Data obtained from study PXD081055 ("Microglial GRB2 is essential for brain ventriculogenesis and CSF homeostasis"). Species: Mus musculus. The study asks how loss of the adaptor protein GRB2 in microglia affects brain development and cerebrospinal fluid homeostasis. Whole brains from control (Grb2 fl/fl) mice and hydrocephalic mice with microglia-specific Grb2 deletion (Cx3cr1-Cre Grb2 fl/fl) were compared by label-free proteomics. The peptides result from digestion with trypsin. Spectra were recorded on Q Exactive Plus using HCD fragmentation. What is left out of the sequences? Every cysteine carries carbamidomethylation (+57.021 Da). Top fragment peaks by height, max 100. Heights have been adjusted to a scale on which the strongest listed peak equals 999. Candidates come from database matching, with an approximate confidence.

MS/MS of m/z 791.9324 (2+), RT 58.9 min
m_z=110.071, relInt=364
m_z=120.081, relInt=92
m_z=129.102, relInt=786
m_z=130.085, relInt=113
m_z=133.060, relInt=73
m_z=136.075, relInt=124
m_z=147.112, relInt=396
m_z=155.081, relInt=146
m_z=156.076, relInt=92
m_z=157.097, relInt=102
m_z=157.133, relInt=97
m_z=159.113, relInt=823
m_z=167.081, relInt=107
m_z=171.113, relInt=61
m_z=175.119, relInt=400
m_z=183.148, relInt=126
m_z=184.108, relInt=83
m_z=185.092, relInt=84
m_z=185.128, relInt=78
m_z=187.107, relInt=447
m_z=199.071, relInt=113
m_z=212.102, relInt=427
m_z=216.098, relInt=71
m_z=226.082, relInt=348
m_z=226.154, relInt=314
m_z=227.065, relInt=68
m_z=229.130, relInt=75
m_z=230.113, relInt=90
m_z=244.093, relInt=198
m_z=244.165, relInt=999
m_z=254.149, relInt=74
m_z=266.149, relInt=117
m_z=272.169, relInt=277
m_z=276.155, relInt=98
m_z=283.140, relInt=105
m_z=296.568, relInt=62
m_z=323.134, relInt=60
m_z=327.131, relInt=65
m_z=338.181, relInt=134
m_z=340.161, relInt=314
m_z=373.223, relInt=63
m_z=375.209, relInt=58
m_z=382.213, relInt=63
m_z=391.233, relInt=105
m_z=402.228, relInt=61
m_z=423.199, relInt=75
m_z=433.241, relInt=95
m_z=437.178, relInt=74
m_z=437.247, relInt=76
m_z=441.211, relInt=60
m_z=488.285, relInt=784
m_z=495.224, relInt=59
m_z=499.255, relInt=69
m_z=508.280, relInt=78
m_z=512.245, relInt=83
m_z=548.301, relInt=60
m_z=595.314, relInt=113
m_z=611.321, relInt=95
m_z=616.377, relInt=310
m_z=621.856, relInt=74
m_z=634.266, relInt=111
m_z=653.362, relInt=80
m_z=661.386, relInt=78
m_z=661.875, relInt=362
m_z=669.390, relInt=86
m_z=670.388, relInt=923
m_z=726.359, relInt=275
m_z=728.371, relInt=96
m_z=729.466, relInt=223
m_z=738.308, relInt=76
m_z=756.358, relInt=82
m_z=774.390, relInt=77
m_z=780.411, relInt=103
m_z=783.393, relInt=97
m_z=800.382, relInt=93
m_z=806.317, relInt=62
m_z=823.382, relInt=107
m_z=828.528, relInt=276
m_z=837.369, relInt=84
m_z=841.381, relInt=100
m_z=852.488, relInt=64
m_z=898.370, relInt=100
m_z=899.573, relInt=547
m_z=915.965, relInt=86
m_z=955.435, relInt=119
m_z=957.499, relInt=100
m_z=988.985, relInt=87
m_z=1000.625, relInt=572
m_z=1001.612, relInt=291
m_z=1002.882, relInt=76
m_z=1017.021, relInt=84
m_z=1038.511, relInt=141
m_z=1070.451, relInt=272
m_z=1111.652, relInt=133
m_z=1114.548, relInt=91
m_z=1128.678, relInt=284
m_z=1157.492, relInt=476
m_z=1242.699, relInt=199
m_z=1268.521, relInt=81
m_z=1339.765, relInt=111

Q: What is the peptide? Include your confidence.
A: ENPNQTAVIKPFPK [0.99]

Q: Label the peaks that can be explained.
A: 120.081 imm F, 129.102 y1-H2O+, 130.085 y1-NH3+, 147.112 y1+, 171.113 internal AV, 184.108 internal NP-CO, 212.102 internal NP, 216.098 a2+, 226.082 b2-H2O+, 226.154 y2-H2O+, 227.065 b2-NH3+, 230.113 internal QT, 244.093 b2+, 244.165 y2+, 323.134 b3-H2O+, 340.161 internal PNQ, 373.223 y3-H2O+, 391.233 y3+, 437.178 b4-H2O+, 441.211 internal PNQT, 488.285 y4+, 512.245 internal PNQTA, 548.301 b10++, 616.377 y5+, 621.856 y11++, 661.386 y12-H2O++, 661.875 y12-NH3++, 670.388 y12++, 729.466 y6+, 738.308 b7-NH3+, 828.528 y7+, 837.369 b8-NH3+, 899.573 y8+, 1000.625 y9+, 1111.652 y10-NH3+, 1128.678 y10+, 1242.699 y11+, 1339.765 y12+

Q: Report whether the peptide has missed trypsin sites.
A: No, none.